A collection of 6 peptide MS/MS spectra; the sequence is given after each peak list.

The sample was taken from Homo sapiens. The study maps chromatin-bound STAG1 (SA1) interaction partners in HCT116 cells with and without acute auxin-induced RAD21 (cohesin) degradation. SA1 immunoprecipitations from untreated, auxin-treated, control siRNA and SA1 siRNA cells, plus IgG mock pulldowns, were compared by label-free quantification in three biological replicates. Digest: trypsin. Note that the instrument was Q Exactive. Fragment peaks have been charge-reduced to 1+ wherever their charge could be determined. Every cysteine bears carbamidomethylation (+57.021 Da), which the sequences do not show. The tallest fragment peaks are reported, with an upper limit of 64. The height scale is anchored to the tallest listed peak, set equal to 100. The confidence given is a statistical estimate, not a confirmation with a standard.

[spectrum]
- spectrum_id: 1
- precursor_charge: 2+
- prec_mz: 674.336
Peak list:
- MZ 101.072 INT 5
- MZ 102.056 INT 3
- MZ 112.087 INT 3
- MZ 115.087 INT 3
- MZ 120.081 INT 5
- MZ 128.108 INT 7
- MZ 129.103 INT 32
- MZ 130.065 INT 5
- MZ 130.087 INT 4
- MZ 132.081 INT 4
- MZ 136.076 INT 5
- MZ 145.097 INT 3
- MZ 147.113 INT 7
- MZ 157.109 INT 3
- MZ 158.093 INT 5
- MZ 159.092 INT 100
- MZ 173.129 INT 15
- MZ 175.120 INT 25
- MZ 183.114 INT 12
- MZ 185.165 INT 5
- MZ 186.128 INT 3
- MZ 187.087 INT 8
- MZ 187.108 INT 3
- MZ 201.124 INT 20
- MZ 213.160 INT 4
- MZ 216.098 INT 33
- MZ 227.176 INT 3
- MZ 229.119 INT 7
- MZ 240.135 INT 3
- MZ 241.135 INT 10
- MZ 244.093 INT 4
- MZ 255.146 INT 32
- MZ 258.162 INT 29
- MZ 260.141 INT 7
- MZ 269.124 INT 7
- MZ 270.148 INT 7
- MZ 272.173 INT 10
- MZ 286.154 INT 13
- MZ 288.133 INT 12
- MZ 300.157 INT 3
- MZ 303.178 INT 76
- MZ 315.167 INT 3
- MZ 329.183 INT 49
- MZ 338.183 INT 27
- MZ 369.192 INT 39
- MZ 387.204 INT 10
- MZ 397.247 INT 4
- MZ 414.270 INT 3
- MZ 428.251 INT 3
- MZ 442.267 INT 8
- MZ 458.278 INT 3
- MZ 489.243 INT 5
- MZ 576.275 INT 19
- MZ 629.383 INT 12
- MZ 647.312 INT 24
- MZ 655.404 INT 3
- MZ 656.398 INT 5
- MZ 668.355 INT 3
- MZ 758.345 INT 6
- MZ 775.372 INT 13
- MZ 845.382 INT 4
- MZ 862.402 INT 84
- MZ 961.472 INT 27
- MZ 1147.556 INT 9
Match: VTWVSQASADQR
How sure: 99%
Explained peaks:
  159.092 immonium W
  862.402 y8
  303.178 y2
  369.192 b3-H2O
  216.098 int SQ
  961.472 y9
  175.120 y1
  647.312 y6
  201.124 b2
  576.275 y5
  173.129 a2
  775.372 y7
  286.154 y2-NH3
  288.133 int TW
  183.114 b2-H2O
  387.204 b3
  1147.556 y10
  260.141 int TW-CO
  758.345 y7-NH3
  158.093 y1-NH3
  101.072 immonium Q
  489.243 y4
  845.382 y8-NH3
  244.093 int DQ
  112.087 immonium R-NH3
  157.109 y1-H2O
  315.167 int VSQ
  187.108 int VS

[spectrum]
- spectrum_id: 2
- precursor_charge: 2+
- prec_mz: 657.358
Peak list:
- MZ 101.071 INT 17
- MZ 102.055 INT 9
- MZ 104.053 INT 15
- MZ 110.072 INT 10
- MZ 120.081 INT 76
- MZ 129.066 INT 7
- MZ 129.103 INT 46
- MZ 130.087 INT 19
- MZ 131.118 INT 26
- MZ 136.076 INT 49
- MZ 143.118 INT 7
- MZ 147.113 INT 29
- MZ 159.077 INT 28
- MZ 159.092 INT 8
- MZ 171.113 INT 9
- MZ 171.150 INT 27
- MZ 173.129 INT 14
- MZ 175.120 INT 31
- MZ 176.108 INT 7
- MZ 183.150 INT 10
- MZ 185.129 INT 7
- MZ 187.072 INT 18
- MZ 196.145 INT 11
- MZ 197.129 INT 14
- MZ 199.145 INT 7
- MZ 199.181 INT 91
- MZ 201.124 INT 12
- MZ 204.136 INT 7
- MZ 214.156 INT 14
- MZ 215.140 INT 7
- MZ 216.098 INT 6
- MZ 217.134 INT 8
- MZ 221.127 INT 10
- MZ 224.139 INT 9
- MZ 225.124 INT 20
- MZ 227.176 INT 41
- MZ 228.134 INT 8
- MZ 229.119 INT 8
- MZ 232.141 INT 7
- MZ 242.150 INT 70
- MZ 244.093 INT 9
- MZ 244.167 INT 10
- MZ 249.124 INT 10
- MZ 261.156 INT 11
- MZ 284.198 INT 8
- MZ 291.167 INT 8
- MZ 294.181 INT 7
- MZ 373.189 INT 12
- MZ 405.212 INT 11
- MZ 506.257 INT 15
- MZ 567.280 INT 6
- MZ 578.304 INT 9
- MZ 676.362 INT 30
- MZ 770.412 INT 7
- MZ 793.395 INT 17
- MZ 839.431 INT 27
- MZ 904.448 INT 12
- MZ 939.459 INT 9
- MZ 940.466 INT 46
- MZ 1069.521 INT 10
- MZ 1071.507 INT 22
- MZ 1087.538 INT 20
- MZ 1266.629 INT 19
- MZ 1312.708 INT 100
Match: LIFTYGLTNSGK
How sure: 99%
Explained peaks:
  199.181 a2
  120.081 immonium F
  136.076 immonium Y
  940.466 y9
  129.103 y1-H2O
  227.176 b2
  676.362 y7
  147.113 y1
  839.431 y8
  1087.538 y10
  130.087 y1-NH3
  506.257 y5
  405.212 y4
  1069.521 y10-H2O
  291.167 y3
  204.136 y2

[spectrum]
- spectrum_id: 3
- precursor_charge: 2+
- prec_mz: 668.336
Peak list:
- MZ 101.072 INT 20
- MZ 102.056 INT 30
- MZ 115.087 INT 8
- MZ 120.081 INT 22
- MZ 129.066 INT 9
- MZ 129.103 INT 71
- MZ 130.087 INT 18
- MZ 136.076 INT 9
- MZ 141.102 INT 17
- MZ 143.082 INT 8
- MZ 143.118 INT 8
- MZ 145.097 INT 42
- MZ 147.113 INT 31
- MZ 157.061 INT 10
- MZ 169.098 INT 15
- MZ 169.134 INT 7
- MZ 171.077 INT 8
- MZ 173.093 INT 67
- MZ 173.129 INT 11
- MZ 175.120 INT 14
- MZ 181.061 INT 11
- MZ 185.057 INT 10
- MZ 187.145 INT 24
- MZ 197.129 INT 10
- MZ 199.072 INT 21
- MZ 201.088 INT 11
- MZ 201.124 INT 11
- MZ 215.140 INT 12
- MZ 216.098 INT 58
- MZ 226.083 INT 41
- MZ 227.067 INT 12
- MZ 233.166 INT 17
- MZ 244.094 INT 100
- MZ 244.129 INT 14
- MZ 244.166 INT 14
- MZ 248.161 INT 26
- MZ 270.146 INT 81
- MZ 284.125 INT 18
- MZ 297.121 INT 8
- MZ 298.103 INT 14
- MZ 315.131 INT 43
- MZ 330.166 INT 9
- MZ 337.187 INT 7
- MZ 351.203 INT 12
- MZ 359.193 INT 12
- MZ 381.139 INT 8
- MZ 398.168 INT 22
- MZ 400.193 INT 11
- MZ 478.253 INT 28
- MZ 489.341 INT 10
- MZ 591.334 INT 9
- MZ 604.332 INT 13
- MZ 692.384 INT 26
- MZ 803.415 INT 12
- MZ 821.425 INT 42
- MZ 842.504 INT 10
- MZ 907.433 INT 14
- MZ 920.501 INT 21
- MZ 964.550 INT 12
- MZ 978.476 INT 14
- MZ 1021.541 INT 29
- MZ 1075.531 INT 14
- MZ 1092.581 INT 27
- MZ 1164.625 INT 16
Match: NEATVETLTETK
How sure: 99%
Explained peaks:
  244.094 b2
  129.103 y1-H2O
  173.093 int AT
  216.098 a2
  315.131 b3
  821.425 y7
  145.097 int AT-CO
  226.083 b2-H2O
  147.113 y1
  102.056 immonium E
  1021.541 y9
  478.253 y4
  1092.581 y10
  248.161 y2
  692.384 y6
  187.145 int TL-CO
  398.168 b4-H2O
  920.501 y8
  130.087 y1-NH3
  298.103 b3-NH3
  803.415 y7-H2O
  359.193 y3-H2O
  227.067 b2-NH3
  215.140 int TL
  201.124 int TV
  173.129 int TV-CO
  201.088 int EA
  197.129 int TL-H2O
  591.334 y5
  330.166 int TVE
  297.121 b3-H2O

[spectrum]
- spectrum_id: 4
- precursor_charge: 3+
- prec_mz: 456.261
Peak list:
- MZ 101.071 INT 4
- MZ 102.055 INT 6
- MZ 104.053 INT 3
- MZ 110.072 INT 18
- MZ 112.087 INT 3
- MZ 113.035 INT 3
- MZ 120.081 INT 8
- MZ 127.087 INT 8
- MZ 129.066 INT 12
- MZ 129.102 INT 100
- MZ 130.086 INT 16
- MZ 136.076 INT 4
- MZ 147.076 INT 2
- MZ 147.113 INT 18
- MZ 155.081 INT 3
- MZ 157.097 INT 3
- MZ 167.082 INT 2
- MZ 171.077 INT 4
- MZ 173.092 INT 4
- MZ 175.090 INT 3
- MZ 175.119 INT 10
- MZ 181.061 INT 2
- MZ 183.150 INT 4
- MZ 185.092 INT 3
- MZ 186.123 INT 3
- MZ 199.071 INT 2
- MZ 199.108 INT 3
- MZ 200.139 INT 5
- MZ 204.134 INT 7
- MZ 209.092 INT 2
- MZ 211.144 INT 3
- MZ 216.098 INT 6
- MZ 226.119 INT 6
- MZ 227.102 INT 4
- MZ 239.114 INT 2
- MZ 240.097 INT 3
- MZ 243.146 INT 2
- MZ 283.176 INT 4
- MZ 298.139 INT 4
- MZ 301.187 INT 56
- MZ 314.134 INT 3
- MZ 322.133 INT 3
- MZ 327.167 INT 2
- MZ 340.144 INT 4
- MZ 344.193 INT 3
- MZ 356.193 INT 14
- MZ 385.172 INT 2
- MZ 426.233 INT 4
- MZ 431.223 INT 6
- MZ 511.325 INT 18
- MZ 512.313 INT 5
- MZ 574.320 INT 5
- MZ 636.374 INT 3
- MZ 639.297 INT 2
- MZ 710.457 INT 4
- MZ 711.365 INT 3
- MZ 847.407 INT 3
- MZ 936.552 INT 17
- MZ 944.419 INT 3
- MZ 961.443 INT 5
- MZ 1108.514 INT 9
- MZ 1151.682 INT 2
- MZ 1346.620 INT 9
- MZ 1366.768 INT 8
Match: TNKSPEAKPLPGK
How sure: 99%
Explained peaks:
  129.102 y1-H2O
  301.187 y3
  511.325 y5
  147.113 y1
  936.552 y9
  130.086 y1-NH3
  1366.768 parent
  204.134 y2
  216.098 b2
  102.055 immonium E
  431.223 b4
  283.176 y3-H2O
  298.139 int PEA
  710.457 y7
  426.233 int PEAK
  344.193 b3
  636.374 int PEAKPL
  314.134 int SPE
  186.123 y2-H2O
  199.071 b2-NH3
  385.172 int SPEA
  1151.682 y11
  327.167 b3-NH3

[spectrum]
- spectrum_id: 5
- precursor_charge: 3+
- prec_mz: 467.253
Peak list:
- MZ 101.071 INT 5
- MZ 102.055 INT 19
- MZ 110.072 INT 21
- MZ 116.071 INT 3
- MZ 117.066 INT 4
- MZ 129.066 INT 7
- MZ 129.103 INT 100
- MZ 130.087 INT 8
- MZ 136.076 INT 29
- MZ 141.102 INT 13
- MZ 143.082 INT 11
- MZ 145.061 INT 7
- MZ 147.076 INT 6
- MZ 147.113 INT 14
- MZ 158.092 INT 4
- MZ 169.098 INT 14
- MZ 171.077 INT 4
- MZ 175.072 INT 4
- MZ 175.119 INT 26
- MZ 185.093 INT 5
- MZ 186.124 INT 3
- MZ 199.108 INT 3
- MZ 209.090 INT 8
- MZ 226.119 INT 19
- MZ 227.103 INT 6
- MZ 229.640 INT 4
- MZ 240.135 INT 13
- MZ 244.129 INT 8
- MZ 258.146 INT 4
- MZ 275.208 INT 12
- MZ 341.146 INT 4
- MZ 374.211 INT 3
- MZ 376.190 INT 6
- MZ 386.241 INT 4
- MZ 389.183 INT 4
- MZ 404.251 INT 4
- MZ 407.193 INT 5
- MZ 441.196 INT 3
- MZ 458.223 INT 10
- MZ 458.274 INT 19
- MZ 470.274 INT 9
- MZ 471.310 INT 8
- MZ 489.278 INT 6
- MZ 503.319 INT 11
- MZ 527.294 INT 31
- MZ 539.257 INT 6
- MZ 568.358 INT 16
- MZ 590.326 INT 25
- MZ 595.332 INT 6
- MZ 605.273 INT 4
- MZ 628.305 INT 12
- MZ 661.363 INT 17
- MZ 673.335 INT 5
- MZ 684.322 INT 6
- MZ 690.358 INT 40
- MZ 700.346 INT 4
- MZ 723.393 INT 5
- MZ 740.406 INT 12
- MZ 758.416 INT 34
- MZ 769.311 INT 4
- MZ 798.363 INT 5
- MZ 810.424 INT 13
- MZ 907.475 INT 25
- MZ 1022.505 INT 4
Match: KEEAPENVVEKK
How sure: 90%
Explained peaks:
  129.103 y1-H2O
  102.055 immonium E
  147.113 y1
  240.135 b2-H2O
  275.208 y2
  503.319 y4
  458.223 b4
  130.087 y1-NH3
  684.322 b6
  798.363 b7
  185.093 b3-H2O++
  386.241 y3-H2O
  404.251 y3
  258.146 b2
  441.196 b4-NH3

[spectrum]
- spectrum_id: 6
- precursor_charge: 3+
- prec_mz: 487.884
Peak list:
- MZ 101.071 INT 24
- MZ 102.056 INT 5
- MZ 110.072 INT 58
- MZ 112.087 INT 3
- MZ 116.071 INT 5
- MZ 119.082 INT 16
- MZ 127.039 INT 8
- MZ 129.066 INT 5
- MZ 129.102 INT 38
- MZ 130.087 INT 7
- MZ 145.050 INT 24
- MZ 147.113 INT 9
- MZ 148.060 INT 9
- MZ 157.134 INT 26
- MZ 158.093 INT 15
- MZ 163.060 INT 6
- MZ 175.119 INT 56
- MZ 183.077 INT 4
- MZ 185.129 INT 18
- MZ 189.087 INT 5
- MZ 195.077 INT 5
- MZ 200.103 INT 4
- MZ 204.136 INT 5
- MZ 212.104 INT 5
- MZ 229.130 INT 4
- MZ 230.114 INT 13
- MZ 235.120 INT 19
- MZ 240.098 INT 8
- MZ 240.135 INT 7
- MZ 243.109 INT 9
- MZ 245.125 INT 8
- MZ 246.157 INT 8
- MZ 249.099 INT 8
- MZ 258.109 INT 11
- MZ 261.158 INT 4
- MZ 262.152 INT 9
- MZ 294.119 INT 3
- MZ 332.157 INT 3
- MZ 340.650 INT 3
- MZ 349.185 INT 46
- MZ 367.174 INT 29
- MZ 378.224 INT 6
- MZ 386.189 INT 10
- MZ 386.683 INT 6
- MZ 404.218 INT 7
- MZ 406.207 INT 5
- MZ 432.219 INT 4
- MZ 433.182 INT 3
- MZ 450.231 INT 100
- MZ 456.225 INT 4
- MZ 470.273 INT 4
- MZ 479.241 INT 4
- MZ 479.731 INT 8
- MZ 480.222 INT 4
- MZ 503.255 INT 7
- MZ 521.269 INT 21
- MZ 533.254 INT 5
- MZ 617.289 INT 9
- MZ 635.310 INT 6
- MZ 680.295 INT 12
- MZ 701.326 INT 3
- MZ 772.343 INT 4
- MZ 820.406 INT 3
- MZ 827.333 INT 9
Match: TQHPTDM(ox)NATSSR
How sure: 99%
Explained peaks:
  450.231 y4
  110.072 immonium H
  175.119 y1
  349.185 y3
  367.174 b3
  101.071 immonium Q
  521.269 y5
  235.120 int HP
  158.093 y1-NH3
  230.114 b2
  680.295 b6
  262.152 y2
  827.333 b7
  245.125 y2-NH3
  503.255 y5-H2O
  635.310 y6
  212.104 b2-H2O
  189.087 int TS
  432.219 y4-H2O
  340.650 b6++
  112.087 immonium R-NH3
  332.157 y3-NH3